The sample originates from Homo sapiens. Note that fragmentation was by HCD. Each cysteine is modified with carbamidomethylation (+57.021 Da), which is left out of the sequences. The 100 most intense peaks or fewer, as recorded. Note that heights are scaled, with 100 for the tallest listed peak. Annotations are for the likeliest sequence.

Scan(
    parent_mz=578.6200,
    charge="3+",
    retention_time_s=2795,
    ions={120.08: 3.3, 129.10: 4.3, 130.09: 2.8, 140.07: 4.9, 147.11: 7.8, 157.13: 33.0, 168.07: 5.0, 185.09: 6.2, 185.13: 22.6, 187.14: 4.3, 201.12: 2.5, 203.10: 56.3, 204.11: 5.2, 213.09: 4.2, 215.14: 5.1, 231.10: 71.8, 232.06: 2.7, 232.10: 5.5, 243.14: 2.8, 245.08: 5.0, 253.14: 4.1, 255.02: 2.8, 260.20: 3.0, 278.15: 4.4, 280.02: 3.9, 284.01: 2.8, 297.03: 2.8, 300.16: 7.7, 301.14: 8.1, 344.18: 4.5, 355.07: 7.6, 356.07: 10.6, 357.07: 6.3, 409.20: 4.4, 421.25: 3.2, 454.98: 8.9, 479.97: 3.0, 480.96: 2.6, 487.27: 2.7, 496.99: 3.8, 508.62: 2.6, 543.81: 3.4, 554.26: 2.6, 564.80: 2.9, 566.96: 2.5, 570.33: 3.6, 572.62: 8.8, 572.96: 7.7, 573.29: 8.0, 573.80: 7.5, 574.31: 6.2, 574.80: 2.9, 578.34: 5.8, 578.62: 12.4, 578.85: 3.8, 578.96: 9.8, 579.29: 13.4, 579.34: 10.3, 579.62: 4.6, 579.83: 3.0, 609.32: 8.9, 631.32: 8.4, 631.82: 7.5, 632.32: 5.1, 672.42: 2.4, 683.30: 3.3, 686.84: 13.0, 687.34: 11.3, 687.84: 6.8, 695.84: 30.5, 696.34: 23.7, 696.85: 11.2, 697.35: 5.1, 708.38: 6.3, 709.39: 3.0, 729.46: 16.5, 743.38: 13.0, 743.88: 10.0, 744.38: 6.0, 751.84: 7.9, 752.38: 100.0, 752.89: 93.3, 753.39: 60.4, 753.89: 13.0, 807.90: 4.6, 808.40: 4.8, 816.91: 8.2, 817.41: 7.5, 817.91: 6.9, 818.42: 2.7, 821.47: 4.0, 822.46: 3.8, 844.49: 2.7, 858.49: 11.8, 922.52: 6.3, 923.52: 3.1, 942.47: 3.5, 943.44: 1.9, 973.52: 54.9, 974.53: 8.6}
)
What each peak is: y1 at 147.11; y2 at 278.15; y3 at 409.20; y5 at 609.32; y6 at 708.38; y7 at 821.47; y8 at 922.52; y10 2+ at 573.80; y11 2+ at 631.32; y12 2+ at 695.84; y13 2+ at 752.38; y14 2+ at 816.91; b2 at 231.10; b3 at 344.18; y1-H2O at 129.10; y1-NH3 at 130.09; y10-H2O 2+ at 564.80; y12-H2O 2+ at 686.84; y13-H2O 2+ at 743.38; y14-H2O 2+ at 807.90; b2-H2O at 213.09; a2 at 203.10; parent-H2O 3+ at 572.62; parent 3+ at 578.62; internal TL-CO at 187.14; internal VT at 201.12; internal TL at 215.14; internal EI at 243.14; internal ED at 245.08; a2 isotope at 204.11; b2 isotope at 232.10; parent-H2O 3+ isotope at 572.96; parent-H2O 3+ 2nd isotope at 573.29; y10 2+ isotope at 574.31; parent 3+ isotope at 578.96; parent 3+ 2nd isotope at 579.29; parent 3+ 3rd isotope at 579.62; y11 2+ isotope at 631.82; y11 2+ 2nd isotope at 632.32; y12-H2O 2+ isotope at 687.34; y12-H2O 2+ 2nd isotope at 687.84; y12 2+ isotope at 696.34; y12 2+ 2nd isotope at 696.85; y12 2+ 3rd isotope at 697.35; y6 isotope at 709.39; y13-H2O 2+ isotope at 743.88; y13-H2O 2+ 2nd isotope at 744.38; y13 2+ isotope at 752.89; y13 2+ 2nd isotope at 753.39; y13 2+ 3rd isotope at 753.89; y14-H2O 2+ isotope at 808.40; y14 2+ isotope at 817.41; y14 2+ 2nd isotope at 817.91; y14 2+ 3rd isotope at 818.42; y7 isotope at 822.46; y8 isotope at 923.52
Sequence: TEIEDSHTLVTVMMK
P(correct): 0.99
Formula: C73H124N18O26S2
Precursor neutral mass: 1732.838 Da